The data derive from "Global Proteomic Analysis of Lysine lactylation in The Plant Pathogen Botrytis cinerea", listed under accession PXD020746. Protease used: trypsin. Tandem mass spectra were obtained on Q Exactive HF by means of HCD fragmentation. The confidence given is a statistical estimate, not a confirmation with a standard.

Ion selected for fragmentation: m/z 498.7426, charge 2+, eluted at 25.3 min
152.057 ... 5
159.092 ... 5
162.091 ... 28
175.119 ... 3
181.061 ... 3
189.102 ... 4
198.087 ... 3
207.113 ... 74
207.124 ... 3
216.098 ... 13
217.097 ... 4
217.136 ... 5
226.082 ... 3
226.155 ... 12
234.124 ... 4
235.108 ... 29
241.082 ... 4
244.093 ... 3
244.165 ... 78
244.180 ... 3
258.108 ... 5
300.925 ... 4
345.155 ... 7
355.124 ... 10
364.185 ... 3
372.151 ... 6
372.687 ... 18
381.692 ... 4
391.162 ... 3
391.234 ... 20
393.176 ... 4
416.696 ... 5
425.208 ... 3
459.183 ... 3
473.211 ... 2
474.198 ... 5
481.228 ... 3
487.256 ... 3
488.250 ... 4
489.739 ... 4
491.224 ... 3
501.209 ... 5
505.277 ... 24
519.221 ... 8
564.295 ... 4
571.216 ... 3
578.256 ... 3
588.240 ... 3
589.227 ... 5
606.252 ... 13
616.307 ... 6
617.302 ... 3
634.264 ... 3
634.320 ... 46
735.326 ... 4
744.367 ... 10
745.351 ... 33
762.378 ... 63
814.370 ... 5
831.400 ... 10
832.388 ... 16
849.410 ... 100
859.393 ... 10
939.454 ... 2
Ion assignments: 849.410 = y7; 244.165 = y2; 207.113 = a2; 762.378 = y6; 634.320 = y5; 745.351 = y6-NH3; 235.108 = b2; 505.277 = y4; 391.234 = y3; 372.687 = y6-H2O^2; 832.388 = y7-NH3; 216.098 = internal SQ; 606.252 = b5; 226.155 = y2-H2O; 831.400 = y7-H2O; 744.367 = y6-H2O; 519.221 = internal QENF; 345.155 = b3-H2O; 372.151 = internal QEN; 616.307 = y5-H2O; 258.108 = internal QE; 416.696 = y7-NH3^2; 474.198 = b4-H2O; 589.227 = b5-NH3; 488.250 = y4-NH3; 217.097 = b2-H2O; 381.692 = y6^2; 489.739 = precursor-H2O^2; 588.240 = b5-H2O; 578.256 = a5; 226.082 = internal EN-H2O; 425.208 = y7^2; 244.093 = internal EN; 459.183 = internal SQEN; 198.087 = internal SQ-H2O; 391.162 = internal ENF
Peptide call: FSQENFPK
Posterior probability: 0.99
Could also be: none found
Bond coverage: 6 of 7
Observed mass: 995.471 Da